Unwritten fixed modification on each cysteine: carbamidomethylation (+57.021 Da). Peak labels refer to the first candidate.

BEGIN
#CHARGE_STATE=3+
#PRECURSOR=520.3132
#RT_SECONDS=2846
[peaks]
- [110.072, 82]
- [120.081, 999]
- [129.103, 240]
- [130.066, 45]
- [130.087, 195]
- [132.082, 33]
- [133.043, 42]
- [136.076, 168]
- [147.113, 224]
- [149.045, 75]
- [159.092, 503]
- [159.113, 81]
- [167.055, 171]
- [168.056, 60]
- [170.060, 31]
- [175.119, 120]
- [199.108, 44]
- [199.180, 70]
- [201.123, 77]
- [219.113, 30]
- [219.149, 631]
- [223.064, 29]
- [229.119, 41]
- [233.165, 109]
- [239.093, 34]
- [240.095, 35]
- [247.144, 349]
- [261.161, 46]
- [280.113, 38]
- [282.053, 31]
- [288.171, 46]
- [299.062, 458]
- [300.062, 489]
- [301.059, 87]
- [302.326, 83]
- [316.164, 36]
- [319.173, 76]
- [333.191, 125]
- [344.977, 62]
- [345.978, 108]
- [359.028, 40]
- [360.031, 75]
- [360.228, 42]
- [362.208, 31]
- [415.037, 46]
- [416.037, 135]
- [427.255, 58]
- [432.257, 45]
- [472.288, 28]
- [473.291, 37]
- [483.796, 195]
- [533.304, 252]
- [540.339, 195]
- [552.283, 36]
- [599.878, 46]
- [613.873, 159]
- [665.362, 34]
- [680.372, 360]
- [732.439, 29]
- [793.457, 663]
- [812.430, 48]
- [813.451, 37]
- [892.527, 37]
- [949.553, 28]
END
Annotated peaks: 147.113 y1, 333.191 y2, 427.255 b7++, 483.796 b8++, 540.339 b9++, 613.873 b10++, 129.103 y1-H2O, 130.087 y1-NH3, 316.164 y2-NH3, 949.553 b8-NH3, 120.081 immonium F, 159.092 immonium W
Call: RREQVLALIFWK, good, 90%
Molecular formula: C74H119N21O16 | Precursor error: +2.2 ppm | Matched intensity: 33% | Bonds covered: 5 of 11 | Precursor neutral mass: 1557.918 Da
Probably co-isolated: FVLFTLGSR, 2+, precursor 520.30. Ions: 175.119 y1, 247.144 b2, 319.173 y3, 360.228 b3, 432.257 y4, 533.304 y5, 680.372 y6, 793.457 y7, 892.527 y8

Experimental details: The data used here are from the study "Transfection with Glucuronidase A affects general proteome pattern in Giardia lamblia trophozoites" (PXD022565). Sample species: Giardia duodenalis assemblage B. Experimental condition: strain: WBC6; material: trophozoites; genotype: wild type (untransfected); medium: modified TYI-S-33. Proteolytic enzyme: trypsin. MS instrument: Q Exactive HF | fragmentation: HCD.